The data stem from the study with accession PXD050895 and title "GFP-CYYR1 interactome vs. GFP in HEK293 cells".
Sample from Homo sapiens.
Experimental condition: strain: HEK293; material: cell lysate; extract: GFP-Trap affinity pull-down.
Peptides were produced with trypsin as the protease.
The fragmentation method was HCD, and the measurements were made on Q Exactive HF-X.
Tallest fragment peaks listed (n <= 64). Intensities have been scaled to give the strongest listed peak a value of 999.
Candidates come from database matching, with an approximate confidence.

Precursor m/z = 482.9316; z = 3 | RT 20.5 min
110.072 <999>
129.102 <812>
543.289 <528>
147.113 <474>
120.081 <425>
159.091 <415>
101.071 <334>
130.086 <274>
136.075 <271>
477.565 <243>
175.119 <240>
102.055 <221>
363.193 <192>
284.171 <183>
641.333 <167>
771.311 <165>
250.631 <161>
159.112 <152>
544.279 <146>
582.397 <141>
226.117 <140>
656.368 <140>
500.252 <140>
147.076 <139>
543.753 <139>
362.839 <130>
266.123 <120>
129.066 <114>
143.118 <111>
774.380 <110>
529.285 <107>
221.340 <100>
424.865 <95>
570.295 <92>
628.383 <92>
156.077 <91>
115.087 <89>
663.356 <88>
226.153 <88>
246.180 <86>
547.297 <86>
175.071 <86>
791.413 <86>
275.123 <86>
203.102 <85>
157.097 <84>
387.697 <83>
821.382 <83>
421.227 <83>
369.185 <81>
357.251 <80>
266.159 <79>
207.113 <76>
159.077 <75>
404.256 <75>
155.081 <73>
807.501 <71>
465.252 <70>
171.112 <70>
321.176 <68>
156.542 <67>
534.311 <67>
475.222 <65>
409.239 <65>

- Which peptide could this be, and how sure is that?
  * TREVGIQEIHHK | firm, 99%

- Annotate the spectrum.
  147.113 is y1; 284.171 is y2; 421.227 is y3; 534.311 is y4; 663.356 is y5; 791.413 is y6; 543.289 is b5; 656.368 is b6; 129.102 is y1-H2O; 130.086 is y1-NH3; 266.159 is y2-H2O; 774.380 is y6-NH3; 387.697 is y6-NH3++; 369.185 is b3-H2O; 101.071 is imm(Q); 102.055 is imm(E); 110.072 is imm(H)
Apparently also in the isolation window: RAPASSAPQPKPLK (3+, m/z 483.28): 357.251 is y3; 570.295 is b6; 582.397 is y5; 641.333 is b7; 807.501 is y7